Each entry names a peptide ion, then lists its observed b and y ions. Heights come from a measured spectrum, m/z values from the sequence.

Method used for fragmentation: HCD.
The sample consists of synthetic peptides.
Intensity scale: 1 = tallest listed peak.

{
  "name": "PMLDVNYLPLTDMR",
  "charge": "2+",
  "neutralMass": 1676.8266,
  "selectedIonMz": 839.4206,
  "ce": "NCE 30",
  "mz": [175.119, 229.101, 306.159, 342.185, 421.186, 457.212, 522.234, 556.280, 670.323, 732.371, 833.386, 845.455, 946.470, 1008.518, 1122.561, 1221.630, 1336.657, 1449.741, 1580.781],
  "intensity": [0.070, 0.510, 0.440, 0.180, 0.030, 0.610, 0.020, 0.160, 0.060, 1.000, 0.100, 0.410, 0.030, 0.330, 0.590, 0.200, 0.260, 0.230, 0.060],
  "label": ["y1+", "b2+", "y2+", "b3+", "y3+", "b4+", "y4+", "b5+", "b6+", "y6+", "b7+", "y7+", "b8+", "y8+", "y9+", "y10+", "y11+", "y12+", "y13+"]
}

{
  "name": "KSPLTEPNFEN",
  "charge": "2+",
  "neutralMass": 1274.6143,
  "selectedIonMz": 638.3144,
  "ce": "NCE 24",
  "mz": [133.061, 216.134, 262.103, 409.172, 426.271, 434.232, 507.766, 527.319, 572.288, 620.267, 656.361, 749.310, 753.414, 850.358, 867.457, 1014.525, 1060.495, 1143.568],
  "intensity": [0.396, 0.208, 0.167, 0.104, 0.292, 0.125, 0.438, 0.438, 0.542, 0.688, 1.000, 0.125, 0.042, 0.062, 0.625, 0.500, 0.104, 0.271],
  "label": ["y1+", "b2+", "y2+", "y3+", "b4+", "b8++", "b9++", "b5+", "b10++", "y5+", "b6+", "y6+", "b7+", "y7+", "b8+", "b9+", "y9+", "b10+"]
}

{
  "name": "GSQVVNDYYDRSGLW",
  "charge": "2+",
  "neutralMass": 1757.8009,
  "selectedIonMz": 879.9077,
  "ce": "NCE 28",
  "mz": [145.061, 205.097, 273.119, 318.181, 372.188, 462.235, 471.256, 585.299, 618.336, 644.783, 649.294, 694.318, 700.326, 721.321, 733.363, 863.389, 896.426, 1059.489, 1174.516, 1288.559, 1297.581, 1384.613, 1387.628, 1441.634, 1486.696, 1554.718],
  "intensity": [0.030, 0.230, 0.680, 0.090, 0.770, 0.020, 0.220, 0.030, 0.190, 0.020, 0.030, 0.020, 0.020, 0.030, 0.200, 0.030, 0.360, 0.360, 0.380, 1.000, 0.060, 0.040, 0.690, 0.080, 0.180, 0.070],
  "label": ["b2+", "y1+", "b3+", "y2+", "b4+", "y4+", "b5+", "b6+", "y5+", "y10++", "b11++", "y11++", "b7+", "b13++", "y6+", "b8+", "y7+", "y8+", "y9+", "y10+", "b11+", "b12+", "y11+", "b13+", "y12+", "b14+"]
}